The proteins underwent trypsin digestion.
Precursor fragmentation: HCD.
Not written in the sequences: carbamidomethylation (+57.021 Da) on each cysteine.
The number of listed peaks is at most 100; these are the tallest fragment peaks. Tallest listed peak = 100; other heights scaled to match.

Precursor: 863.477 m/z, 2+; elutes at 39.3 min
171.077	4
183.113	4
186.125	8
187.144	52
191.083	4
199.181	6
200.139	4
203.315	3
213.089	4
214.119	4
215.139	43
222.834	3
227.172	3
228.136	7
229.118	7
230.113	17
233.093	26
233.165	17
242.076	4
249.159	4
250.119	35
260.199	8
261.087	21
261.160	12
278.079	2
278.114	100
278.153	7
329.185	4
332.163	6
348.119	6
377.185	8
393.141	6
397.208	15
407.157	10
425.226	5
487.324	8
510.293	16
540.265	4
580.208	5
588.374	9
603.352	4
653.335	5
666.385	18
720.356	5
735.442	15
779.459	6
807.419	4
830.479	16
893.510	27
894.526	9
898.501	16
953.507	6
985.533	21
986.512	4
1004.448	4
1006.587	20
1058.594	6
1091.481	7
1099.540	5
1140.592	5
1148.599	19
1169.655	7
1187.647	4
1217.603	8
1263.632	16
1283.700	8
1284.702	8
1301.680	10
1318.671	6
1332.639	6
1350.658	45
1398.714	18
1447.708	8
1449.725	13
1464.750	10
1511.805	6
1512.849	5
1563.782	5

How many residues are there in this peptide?
Peptide length = 15 residues.

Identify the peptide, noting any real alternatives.
TLIDNYINIGVISYK (99%)

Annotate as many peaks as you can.
- a2, 187.144
- b2, 215.139
- y8, 893.510
- y9, 1006.587
- y6, 666.385
- y12, 1398.714
- y4, 510.293
- y3, 397.208
- y11 isotope, 1284.702
- y11, 1283.700
- y10, 1169.655
- int(DNY), 393.141
- y7, 779.459
- y13, 1511.805
- b6, 720.356
- b5-NH3, 540.265

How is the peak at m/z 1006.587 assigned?
The identity of the m/z 1006.587 peak is y9: the last 9 residues (INIGVISYK), charge 1+.

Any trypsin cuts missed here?
No, none.

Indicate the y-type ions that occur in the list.
y3, y4, y6, y7, y8, y9, y10, y11, y12 and y13.

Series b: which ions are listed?
b2 and b6.